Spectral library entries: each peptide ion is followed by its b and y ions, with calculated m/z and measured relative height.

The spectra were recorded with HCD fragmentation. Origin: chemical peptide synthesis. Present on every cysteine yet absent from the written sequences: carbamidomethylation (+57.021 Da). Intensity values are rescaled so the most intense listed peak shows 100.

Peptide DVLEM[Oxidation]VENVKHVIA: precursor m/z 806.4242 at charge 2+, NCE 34
203.14,"13" y2
215.10,"100" b2
328.19,"37" b3
439.27,"22" y4
457.23,"27" b4
567.36,"20" y5
604.26,"13" b5
642.83,"2" y11^2+
655.82,"9" b11^2+
666.43,"5" y6
699.38,"5" y12^2+
703.33,"7" b6
705.36,"6" b12^2+
780.47,"8" y7
832.38,"4" b7
909.52,"11" y8
1008.58,"10" y9
1045.49,"7" b9
1155.62,"8" y10
1284.66,"5" y11

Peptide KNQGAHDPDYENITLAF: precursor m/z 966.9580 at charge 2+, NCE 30
166.09,"10" y1
237.12,"21" y2
243.15,"3" b2
350.21,"3" y3
482.22,"5" b9^2+
499.26,"9" b5
563.75,"11" b10^2+
628.27,"30" b11^2+
636.32,"19" b6
685.29,"100" b12^2+
741.83,"71" b13^2+
751.35,"56" b7
792.36,"86" b14^2+
848.90,"37" b15^2+
884.42,"38" b16^2+
963.43,"9" b9
1126.49,"8" b10
1255.53,"11" b11
1369.58,"5" b12

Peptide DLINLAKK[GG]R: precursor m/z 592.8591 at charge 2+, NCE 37
175.12,"25" y1
229.12,"55" b2
308.70,"4" y4^2+
342.20,"12" b3
365.24,"8" y5^2+
422.26,"18" y6^2+
456.25,"7" b4
478.80,"18" y7^2+
545.35,"14" y3
616.39,"62" y4
729.47,"46" y5
843.52,"100" y6
956.60,"27" y7

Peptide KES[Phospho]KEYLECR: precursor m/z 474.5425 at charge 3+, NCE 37
175.12,"27" y1
258.14,"14" b2
289.14,"2" y4^2+
335.15,"72" y2
425.14,"2" b3
464.19,"100" y3
553.24,"2" b4
577.28,"86" y4
682.28,"1" b5
740.34,"57" y5
869.38,"20" y6

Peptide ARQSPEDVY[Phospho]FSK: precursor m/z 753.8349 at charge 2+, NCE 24
147.11,"25" y1
228.15,"16" b2
234.14,"40" y2
381.21,"31" y3
443.24,"45" b4
532.72,"7" y8^2+
563.73,"24" b9^2+
576.24,"27" y9^2+
624.24,"59" y4
669.33,"18" b6
680.78,"18" b11^2+
718.32,"6" y11^2+
723.31,"90" y5
784.36,"89" b7
838.34,"20" y6
883.43,"47" b8
1064.43,"57" y8
1126.46,"30" b9
1151.47,"100" y9
1273.52,"42" b10
1360.56,"31" b11

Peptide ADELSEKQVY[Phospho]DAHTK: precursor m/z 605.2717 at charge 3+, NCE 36
147.11,"10" y1
187.07,"100" b2
248.16,"32" y2
316.11,"48" b3
385.22,"20" y3
407.66,"2" y6^2+
429.20,"2" b4
456.26,"33" y4
457.19,"2" y7^2+
521.22,"1" y8^2+
571.28,"15" y5
585.27,"25" y9^2+
645.27,"1" b6
649.79,"5" y10^2+
693.31,"28" y11^2+
749.85,"15" y12^2+
814.31,"43" y6
871.89,"4" y14^2+
901.43,"6" b8
913.38,"37" y7
1041.44,"8" y8
1169.54,"6" y9
1385.61,"2" y11

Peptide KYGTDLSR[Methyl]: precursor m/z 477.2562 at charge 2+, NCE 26
189.13,"4" y1
276.17,"2" y2
292.17,"10" b2
349.19,"1" b3
389.25,"12" y3
413.21,"1" y7^2+
504.28,"5" y4
565.26,"4" b5
605.33,"7" y5
662.35,"81" y6
825.41,"100" y7

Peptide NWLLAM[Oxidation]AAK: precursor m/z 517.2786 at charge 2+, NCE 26
147.11,"3" y1
289.19,"3" y3
301.13,"44" b2
414.21,"30" b3
436.22,"7" y4
460.26,"6" y8^2+
507.26,"28" y5
527.30,"2" b4
620.34,"66" y6
733.43,"100" y7
919.51,"2" y8

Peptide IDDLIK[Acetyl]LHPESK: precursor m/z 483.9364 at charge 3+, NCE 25
147.11,"2" y1
229.12,"23" b2
234.14,"9" y2
344.15,"17" b3
440.75,"11" y7^2+
457.23,"6" b4
460.24,"18" y4
497.29,"29" y8^2+
553.83,"18" y9^2+
597.30,"11" y5
611.35,"69" y10^2+
668.86,"100" y11^2+
710.38,"11" y6
740.42,"2" b6
880.49,"15" y7
993.57,"5" y8

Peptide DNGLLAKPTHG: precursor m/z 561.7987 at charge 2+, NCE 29
213.10,"26" y2
230.08,"30" b2
287.10,"100" b3
314.15,"5" y3
362.21,"12" y7^2+
400.18,"47" b4
411.20,"68" y4
418.75,"12" y8^2+
447.26,"35" y9^2+
504.29,"27" y10^2+
513.27,"13" b5
524.28,"20" b10^2+
539.29,"45" y5
584.30,"5" b6
610.33,"83" y6
723.41,"96" y7
836.50,"9" y8
893.52,"17" y9
910.50,"6" b9

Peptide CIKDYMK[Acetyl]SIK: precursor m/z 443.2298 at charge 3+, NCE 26
147.11,"23" y1
259.17,"8" y4^2+
260.20,"9" y2
274.12,"5" b2
324.69,"7" y5^2+
340.66,"2" b5^2+
347.23,"32" y3
406.22,"3" y6^2+
491.23,"3" b7^2+
517.24,"13" b4
517.33,"100" y4
527.78,"27" y8^2+
534.75,"3" b8^2+
584.33,"7" y9^2+
648.37,"23" y5
680.31,"33" b5
926.47,"8" y7
1068.49,"2" b8

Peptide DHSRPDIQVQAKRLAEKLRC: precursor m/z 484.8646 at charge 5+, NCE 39
179.05,"49" y1
224.62,"3" y3^2+
248.62,"6" b4^2+
253.09,"73" b2
288.67,"3" y4^2+
297.14,"33" b5^2+
335.15,"30" y2
340.13,"4" b3
353.19,"3" y5^2+
354.66,"100" b6^2+
411.20,"34" b7^2+
448.23,"73" y3
475.23,"43" b8^2+
496.23,"6" b4
523.30,"12" y8^2+
524.76,"5" b9^2+
576.33,"31" y4
587.35,"27" y9^2+
593.28,"10" b5
622.87,"83" y10^2+
686.90,"61" y11^2+
694.40,"4" y17^3+
705.37,"12" y5
708.31,"32" b6
736.43,"26" y12^2+
776.41,"11" y6
800.46,"7" y13^2+
821.39,"20" b7
889.49,"12" y7
949.45,"12" b8

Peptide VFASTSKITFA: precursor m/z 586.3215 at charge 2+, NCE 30
237.12,"30" y2
247.14,"100" b2
318.18,"21" b3
579.35,"7" y5
666.38,"12" y6
721.39,"4" b7
767.43,"18" y7
834.47,"11" b8
854.46,"32" y8
925.50,"65" y9
935.52,"20" b9
1072.57,"10" y10

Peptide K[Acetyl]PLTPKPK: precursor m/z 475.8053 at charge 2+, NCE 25
147.11,"7" y1
244.17,"56" y2
268.17,"35" b2
372.26,"3" y3
381.25,"40" b3
390.75,"46" y7^2+
402.75,"11" b7^2+
469.31,"51" y4
482.30,"41" b4
570.36,"43" y5
683.45,"57" y6
707.45,"30" b6
780.50,"100" y7